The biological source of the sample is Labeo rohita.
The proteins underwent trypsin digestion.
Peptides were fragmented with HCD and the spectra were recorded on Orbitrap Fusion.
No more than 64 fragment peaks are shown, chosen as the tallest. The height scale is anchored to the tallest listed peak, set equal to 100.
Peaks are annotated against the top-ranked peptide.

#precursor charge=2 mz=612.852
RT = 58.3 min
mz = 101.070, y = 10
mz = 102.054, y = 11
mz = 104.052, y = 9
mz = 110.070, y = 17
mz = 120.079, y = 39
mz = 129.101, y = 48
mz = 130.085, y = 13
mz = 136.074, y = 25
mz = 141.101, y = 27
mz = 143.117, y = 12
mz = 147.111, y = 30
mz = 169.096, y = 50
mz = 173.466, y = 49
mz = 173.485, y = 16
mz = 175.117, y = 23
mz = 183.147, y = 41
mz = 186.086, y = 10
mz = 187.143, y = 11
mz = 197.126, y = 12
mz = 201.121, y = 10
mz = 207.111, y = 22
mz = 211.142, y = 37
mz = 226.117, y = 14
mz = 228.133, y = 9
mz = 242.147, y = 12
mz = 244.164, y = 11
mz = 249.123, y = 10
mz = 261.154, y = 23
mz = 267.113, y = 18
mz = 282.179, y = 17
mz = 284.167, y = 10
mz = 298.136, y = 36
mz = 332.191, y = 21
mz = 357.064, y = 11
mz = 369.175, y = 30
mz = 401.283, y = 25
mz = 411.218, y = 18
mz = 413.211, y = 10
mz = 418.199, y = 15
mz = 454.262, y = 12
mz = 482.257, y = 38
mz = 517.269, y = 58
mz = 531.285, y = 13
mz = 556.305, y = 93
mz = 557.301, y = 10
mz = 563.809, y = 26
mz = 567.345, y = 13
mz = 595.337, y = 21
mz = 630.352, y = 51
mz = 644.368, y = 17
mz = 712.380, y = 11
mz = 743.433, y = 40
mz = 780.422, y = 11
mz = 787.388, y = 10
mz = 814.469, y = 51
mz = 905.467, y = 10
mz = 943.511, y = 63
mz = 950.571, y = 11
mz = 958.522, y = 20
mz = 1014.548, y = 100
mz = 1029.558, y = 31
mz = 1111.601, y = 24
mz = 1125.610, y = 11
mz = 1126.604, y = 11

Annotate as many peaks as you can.
147.111 y1
261.154 y2
332.191 y3
517.269 y5
630.352 y6
743.433 y7
814.469 y8
943.511 y9
1014.548 y10
1111.601 y11
556.305 y11^2
211.142 b2
282.179 b3
411.218 b4
482.257 b5
595.337 b6
129.101 y1-18
130.085 y1-17
183.147 a2
454.262 a5
567.345 a6
141.101 int(PA-28)
169.096 int(PA)
186.086 int(GQ)
298.136 int(PAE)
369.175 int(PAEA)
101.070 imm. Q
102.054 imm. E

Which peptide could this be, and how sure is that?
1) LPAEALLGQANK [99%]

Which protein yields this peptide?
Long-chain specific acyl-CoA dehydrogenase, mitochondrial (ROHU_022555, A0A498N4S4), residues 280 to 291; it is shared, with other genes numbering 1.

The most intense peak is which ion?
m/z 1014.548 is y10: the last 10 residues (AEALLGQANK), charge 1+.

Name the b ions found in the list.
b2, b3, b4, b5 and b6.

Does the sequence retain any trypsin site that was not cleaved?
None present.